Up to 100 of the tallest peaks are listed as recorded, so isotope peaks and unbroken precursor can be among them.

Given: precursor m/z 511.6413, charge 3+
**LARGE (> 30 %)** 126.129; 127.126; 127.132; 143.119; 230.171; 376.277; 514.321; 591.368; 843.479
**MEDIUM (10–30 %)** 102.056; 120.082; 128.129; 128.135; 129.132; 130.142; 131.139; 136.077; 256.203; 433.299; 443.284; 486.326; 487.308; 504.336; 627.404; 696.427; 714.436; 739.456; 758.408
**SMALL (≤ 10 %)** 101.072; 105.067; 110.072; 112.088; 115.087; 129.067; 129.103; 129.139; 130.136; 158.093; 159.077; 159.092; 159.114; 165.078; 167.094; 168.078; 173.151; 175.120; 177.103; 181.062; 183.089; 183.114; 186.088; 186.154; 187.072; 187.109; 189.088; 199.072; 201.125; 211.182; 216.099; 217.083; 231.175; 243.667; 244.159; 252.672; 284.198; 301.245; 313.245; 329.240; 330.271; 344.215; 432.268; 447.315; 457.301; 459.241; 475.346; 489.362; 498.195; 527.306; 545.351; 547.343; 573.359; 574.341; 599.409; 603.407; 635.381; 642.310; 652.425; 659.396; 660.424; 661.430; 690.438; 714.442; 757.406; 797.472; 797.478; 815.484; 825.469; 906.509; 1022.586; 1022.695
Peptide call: (+229.16)-VNALSEVSQK(+229.16) (prob. 99%)
Modified residues: a TMT 6/10/11-plex tag on the N-terminus and a TMT 6/10/11-plex tag on K10
Elemental formula: C61[13C]8H119N15[15N]2O21
Calculated mass: 1531.8976 Da
Error: +2.9 ppm
Bonds covered: 9 of 9
Protein match: Chaperone protein DnaK (dnaK, Q0K757)
Protein positions: 589-598
Protein's organism: Cupriavidus necator
Precursor neutral mass: 1531.902 Da
Residues whose order the peaks leave open: none
Peak annotations: 127.126 = reporter, 376.277 = y1, 126.129 = reporter, 514.321 = b3, 591.368 = y3, 230.171 = whole tag, 127.132 = reporter, 843.479 = b6, 128.129 = reporter, 131.139 = reporter, 627.404 = b4, 504.336 = y2, 696.427 = b5-H2O, 714.436 = b5, 130.142 = reporter, 102.056 = immonium E, 443.284 = b2, 129.132 = reporter, 128.135 = reporter, 487.308 = y2-NH3, 486.326 = a3, 825.469 = b6-H2O, 129.139 = reporter, 329.240 = b1, 815.484 = a6, 217.083 = int. SE, 199.072 = int. SE-H2O, 574.341 = y3-NH3, 690.438 = y4, 130.136 = reporter, 101.072 = immonium Q, 201.125 = int. LS, 183.114 = int. LS-H2O, 244.159 = y2-NH3^2+, 599.409 = a4, 301.245 = a1, 231.175 = whole tag iso1, 216.099 = int. SQ, 187.109 = int. VS, 189.088 = int. SE-CO, 906.509 = y6, 158.093 = int. NA-CO, 186.088 = int. NA, 573.359 = y3-H2O, 159.114 = int. VS-CO, 252.672 = y2^2+

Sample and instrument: The biological material was derived from Cupriavidus necator H16. Conditions of this sample: strain: H16; material: cells. The enzyme used for digestion was trypsin. Run on Q Exactive. Processing: isotope clusters collapsed and converted to charge 1; other peaks left as measured.